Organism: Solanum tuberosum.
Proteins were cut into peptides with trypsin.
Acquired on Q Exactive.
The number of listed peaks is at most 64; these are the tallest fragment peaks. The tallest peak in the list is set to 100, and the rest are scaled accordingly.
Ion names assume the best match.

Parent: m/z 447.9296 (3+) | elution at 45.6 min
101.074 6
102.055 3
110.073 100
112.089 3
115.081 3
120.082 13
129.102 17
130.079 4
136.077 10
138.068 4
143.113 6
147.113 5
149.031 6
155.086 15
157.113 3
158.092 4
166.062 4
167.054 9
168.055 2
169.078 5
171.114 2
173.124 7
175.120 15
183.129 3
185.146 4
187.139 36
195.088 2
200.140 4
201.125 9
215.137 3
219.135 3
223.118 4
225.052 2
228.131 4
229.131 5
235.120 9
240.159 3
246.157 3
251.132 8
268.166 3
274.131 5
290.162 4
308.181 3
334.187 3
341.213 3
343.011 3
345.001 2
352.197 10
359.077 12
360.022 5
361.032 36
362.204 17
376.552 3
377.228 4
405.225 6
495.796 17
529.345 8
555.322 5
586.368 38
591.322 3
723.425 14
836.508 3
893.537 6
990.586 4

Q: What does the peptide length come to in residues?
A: Length: 13 residues.

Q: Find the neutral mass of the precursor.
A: 1340.767 Da, the result of (m/z minus 1.00728) times 3.

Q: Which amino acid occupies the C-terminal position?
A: R, arginine.

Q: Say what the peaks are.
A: 110.073 [Imm-H], 158.092 [y(1)-NH3], 171.114 [int GI], 175.120 [y(1)], 195.088 [int HG], 215.137 [b(2)], 229.131 [y(2)-NH3], 235.120 [int HP], 246.157 [y(2)], 268.166 [int PGI], 334.187 [b(3)-H2O], 352.197 [b(3)], 376.552 [y(11)+++], 405.225 [int LHPG], 495.796 [y(10)++], 529.345 [y(5)], 586.368 [y(6)], 723.425 [y(7)], 836.508 [y(8)], 893.537 [y(9)], 990.586 [y(10)]

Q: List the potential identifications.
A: TLHPGIHGGILAR
How sure: 0.99